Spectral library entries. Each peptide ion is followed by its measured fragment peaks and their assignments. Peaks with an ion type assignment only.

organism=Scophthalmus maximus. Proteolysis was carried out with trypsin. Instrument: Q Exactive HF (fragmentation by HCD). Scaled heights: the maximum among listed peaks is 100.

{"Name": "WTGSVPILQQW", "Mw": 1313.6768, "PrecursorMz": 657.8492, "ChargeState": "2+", "mz": [205.097,315.145,159.091,784.435,316.127,452.288,333.155,580.346,414.177,444.195,767.413,531.258,288.134,513.244,324.228,370.210,443.205,741.396,503.262,723.377,432.190,260.140], "y": [100.0,97.9,91.1,85.8,55.2,48.3,45.2,41.3,41.3,36.0,34.6,34.5,33.4,31.7,29.7,28.7,23.9,23.5,21.4,21.0,19.4,14.4], "assignment": ["y1","y2-H2O","immonium W","y6","y2-NH3","internal-PILQ","y2","internal-PILQQ","b4-H2O","y3-NH3","y6-NH3","b5","b2","b5-H2O","internal-PIL","internal-LQQ","y3-H2O","b7","a5","b7-H2O","b4","a2"]}
How sure: near certain, 99%

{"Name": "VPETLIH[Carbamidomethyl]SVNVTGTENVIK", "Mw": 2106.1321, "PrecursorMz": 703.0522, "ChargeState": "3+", "mz": [670.034,861.466,956.018,1004.532,760.423,574.311,129.102,891.494,1074.578,147.113,169.133,260.197,467.755,197.128,130.086,727.882,110.071,1173.651,1454.776,840.975,458.756,424.241], "y": [100.0,67.9,58.6,54.2,52.3,50.4,45.4,42.8,38.8,31.3,29.2,26.5,23.9,22.6,20.9,19.1,18.5,16.3,13.6,13.6,13.2,11.6], "assignment": ["y18^3+","y8","y17^2+","y18^2+","y7","b10^2+","y1-H2O","y16^2+","y10","y1","a2","y2","b8^2+","b2","y1-NH3","y13^2+","immonium H","y11","y13","y15^2+","b8-H2O^2+","b7^2+"]}
How sure: very likely, 90%